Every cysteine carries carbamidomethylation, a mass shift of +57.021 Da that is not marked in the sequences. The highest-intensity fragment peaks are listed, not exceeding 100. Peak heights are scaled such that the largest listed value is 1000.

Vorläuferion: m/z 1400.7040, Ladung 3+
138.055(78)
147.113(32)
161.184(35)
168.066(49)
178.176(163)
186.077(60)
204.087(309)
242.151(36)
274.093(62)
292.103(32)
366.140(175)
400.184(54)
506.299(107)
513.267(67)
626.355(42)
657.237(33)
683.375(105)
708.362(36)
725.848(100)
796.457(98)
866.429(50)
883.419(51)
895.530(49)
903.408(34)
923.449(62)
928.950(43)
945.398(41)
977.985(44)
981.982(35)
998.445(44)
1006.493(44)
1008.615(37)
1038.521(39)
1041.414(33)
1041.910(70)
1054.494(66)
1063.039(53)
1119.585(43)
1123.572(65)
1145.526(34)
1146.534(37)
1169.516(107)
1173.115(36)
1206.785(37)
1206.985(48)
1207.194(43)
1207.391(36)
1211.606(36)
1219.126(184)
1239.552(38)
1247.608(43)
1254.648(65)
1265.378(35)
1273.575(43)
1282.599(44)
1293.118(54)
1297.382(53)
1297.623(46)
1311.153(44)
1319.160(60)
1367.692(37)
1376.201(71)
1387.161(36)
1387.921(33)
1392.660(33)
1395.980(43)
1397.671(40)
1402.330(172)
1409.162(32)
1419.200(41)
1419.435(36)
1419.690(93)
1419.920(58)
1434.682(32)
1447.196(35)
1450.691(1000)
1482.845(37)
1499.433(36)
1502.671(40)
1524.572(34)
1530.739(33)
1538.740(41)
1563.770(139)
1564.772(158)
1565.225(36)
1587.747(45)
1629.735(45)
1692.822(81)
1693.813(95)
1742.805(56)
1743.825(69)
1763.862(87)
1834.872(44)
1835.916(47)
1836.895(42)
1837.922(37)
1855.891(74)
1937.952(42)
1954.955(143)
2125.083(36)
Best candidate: LQYSLDYDFQNNQLLVGIIQAAELPALDMGGTSDPYVK
ID confidence: favoured, 70%
Alternatives: IQYSLDYDFQNNQLLVGIIQAAELPALDMGGTSDPYVK - outside chance, 30%
Observed mass: 4199.090 Da
Fragment annotation, taking the likeliest candidate: 147.113 -> y1 | 506.299 -> y4 | 708.362 -> y6 | 866.429 -> y8 | 923.449 -> y9 | 1054.494 -> y10 | 1169.516 -> y11 | 1282.599 -> y12 | 1450.691 -> y14 | 725.848 -> y14^2 | 1563.770 -> y15 | 1692.822 -> y16 | 1763.862 -> y17 | 1834.872 -> y18 | 981.982 -> y19^2 | 1038.521 -> y20^2 | 1123.572 -> y22^2 | 1173.115 -> y23^2 | 242.151 -> b2 | 883.419 -> b7 | 998.445 -> b8 | 1145.526 -> b9 | 1273.575 -> b10 | 1629.735 -> b13 | 1742.805 -> b14 | 1855.891 -> b15 | 1954.955 -> b16 | 2125.083 -> b18 | 1937.952 -> b16-NH3 | 400.184 -> int. QAAE | 1146.534 -> b9 iso1 | 1564.772 -> y15 iso1 | 1693.813 -> y16 iso1

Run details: Protease used: trypsin. The spectra come from Orbitrap Fusion Lumos, and fragmentation was by HCD.